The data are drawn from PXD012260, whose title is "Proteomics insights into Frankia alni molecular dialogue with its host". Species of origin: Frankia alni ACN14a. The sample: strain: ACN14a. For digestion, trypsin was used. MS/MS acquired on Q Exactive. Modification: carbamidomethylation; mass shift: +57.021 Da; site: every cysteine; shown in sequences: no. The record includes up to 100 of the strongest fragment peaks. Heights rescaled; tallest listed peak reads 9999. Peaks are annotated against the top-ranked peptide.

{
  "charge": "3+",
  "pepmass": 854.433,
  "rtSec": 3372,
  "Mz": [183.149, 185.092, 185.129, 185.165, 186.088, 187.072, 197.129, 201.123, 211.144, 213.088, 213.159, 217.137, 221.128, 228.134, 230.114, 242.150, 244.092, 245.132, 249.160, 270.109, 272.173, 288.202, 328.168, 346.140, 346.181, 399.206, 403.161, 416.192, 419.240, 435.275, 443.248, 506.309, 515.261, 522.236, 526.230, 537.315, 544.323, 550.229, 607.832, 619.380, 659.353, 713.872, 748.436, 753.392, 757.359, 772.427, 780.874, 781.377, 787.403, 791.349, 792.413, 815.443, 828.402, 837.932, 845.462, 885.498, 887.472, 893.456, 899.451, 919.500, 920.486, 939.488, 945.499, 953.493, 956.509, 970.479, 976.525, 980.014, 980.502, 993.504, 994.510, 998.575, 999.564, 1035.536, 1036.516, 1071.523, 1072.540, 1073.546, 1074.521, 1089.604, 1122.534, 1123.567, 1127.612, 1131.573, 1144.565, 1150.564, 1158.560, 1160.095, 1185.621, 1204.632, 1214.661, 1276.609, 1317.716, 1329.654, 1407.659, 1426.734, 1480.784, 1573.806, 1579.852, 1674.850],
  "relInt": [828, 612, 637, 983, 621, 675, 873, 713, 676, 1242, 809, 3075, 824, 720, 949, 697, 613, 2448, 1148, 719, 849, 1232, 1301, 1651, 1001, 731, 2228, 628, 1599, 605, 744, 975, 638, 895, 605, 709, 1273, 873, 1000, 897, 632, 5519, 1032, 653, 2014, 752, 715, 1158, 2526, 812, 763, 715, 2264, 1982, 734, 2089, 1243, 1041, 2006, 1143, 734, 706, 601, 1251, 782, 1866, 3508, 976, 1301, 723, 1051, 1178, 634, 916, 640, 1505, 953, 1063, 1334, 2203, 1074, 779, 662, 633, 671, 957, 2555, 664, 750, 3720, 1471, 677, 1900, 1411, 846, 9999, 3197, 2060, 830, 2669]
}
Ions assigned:
288.202  y2 +LR
435.275  y3 +F
506.309  y4 +A
619.380  y5 +I
748.436  y6 +E
885.498  y7 +H
443.248  y7++
998.575  y8 +L
1127.612  y9 +E
1214.661  y10 +S
607.832  y10++
1329.654  y11 +D
1426.734  y12 +P
713.872  y12++
1573.806  y13 +F
787.403  y13++
1674.850  y14 +T
837.932  y14++
887.472  y15++ +V
980.014  y18++ +GGA
245.132  b2 +LM
346.181  b3 +T
1035.536  y19-H2O++
1150.564  y22-NH3++
328.168  b3-H2O
399.206  b4-H2O
970.479  b11-H2O
217.137  a2
186.088  internal GGA
228.134  internal GAV
230.114  internal TAG
244.092  internal GEG
What it could be:
1. LMTAGEGGAVTFPDSELHEIAFLR: 0.99
Modifications: none | Elemental formula: C114H177N29O36S | Intensity explained: 42% | Protein match: 3-amino-5-hydroxybenzoic acid synthase (gdnA, Q0RS85) | Observed mass: 2560.277 Da